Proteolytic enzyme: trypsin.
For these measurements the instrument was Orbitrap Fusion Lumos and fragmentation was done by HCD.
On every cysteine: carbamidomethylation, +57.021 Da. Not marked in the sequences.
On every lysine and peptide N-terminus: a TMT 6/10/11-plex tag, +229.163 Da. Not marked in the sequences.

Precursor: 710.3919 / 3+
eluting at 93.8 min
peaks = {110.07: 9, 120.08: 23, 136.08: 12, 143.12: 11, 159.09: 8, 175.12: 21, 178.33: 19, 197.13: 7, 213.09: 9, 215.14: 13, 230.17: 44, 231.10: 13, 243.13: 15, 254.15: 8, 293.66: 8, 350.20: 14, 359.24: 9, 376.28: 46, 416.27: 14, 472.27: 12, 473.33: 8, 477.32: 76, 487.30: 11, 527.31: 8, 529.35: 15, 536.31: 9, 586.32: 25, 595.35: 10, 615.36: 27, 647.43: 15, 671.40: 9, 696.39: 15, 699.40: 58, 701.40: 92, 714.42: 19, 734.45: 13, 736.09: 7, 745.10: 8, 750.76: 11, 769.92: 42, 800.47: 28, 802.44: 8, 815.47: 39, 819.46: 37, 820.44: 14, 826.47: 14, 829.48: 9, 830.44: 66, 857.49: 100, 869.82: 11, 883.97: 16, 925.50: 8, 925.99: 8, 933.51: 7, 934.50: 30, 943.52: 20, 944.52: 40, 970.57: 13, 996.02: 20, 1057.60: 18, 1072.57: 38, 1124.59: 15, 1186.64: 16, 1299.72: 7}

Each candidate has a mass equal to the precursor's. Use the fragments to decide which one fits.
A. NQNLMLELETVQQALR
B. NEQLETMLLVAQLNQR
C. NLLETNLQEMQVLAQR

Candidate A, NQNLMLELETVQQALR. b and y ions with a match: 16 for A, 1 for B and 4 for C.

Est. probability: 99%
Annotated peaks:
175.12,y1
230.17,whole tag
359.24,y3
472.27,b2
487.30,y4
586.32,b3
615.36,y5
699.40,b4
714.42,y6
802.44,a5
815.47,y7
820.44,y14-H2O²⁺
830.44,b5
925.50,b6-H2O
943.52,b6
944.52,y8
1057.60,y9
1072.57,b7
1186.64,y10
1299.72,y11